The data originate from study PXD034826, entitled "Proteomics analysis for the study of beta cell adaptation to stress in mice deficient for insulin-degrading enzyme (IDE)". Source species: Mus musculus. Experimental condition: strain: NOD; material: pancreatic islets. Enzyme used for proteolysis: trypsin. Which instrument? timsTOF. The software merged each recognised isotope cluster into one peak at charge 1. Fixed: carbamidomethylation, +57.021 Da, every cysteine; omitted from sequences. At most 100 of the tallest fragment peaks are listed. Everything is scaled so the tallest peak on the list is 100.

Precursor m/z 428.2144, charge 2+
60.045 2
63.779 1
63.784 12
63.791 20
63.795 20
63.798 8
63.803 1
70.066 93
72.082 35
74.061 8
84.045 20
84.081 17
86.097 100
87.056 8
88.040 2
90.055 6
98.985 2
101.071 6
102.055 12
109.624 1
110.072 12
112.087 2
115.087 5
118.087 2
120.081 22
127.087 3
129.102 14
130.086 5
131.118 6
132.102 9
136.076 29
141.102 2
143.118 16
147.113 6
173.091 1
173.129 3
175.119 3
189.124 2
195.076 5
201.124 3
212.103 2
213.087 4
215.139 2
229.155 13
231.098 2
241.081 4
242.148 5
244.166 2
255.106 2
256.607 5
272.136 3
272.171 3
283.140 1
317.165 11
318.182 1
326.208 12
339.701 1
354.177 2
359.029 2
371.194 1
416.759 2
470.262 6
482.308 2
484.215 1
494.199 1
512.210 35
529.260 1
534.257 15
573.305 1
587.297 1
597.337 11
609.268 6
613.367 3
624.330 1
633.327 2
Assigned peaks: {"132.102": "y(1) +L", "229.155": "y(2) +P", "326.208": "y(3) +P", "482.308": "y(4) +R", "597.337": "y(5) +D", "241.081": "b(2)-H2O", "512.210": "b(4)-H2O", "256.607": "b(4)-H2O 2+", "609.268": "b(5)-H2O", "102.055": "a(1)", "231.098": "a(2)", "272.136": "internal-DR", "70.066": "imm(P)", "84.045": "imm(E-H2O)", "86.097": "imm(L/I)", "88.040": "imm(D)", "112.087": "imm(R-NH3)"}
Suggested sequence: EEDRPPL 98%
Mods: none
Molecular formula: C36H58N10O14
Calculated monoisotopic mass: 854.4134 Da
Mass error: +1.0 ppm
Bond coverage: 5 of 6
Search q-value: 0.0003
Cleavage: one end was not made by the enzyme